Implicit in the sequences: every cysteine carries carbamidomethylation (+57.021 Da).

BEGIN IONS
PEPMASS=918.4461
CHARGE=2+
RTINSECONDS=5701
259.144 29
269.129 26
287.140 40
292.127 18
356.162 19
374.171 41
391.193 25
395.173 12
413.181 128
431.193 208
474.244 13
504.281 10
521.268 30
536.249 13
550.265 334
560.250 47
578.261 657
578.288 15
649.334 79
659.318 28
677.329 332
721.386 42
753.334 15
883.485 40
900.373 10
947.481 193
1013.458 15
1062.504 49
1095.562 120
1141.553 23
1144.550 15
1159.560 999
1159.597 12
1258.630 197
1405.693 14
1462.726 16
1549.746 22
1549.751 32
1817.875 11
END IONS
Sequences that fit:
1) (ac)-MLSGFRAGHGCTSATLK (0.85)
2) (ac)-MLSGFARGHGCTSATLK (0.05)
Matched intensity: 46%
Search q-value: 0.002
Protein: Reverse transcriptase domain-containing protein (A0A8K9XKC5)
Residues: 1-17
Order taken from the database: M1-L2, R6-K17
Assignments under the best match:
* 259.144 = a2
* 269.129 = b2-H2O
* 287.140 = b2
* 292.127 = int SGF
* 356.162 = b3-H2O
* 374.171 = b3
* 413.181 = b4-H2O
* 431.193 = b4
* 550.265 = a5
* 560.250 = b5-H2O
* 578.261 = b5
* 1013.458 = y10-H2O
* 1258.630 = y12
* 1405.693 = y13
* 1462.726 = y14
* 1549.751 = y15

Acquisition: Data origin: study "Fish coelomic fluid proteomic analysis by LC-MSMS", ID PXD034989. The digesting enzyme was trypsin. The experiment used timsTOF Pro as its mass spectrometer.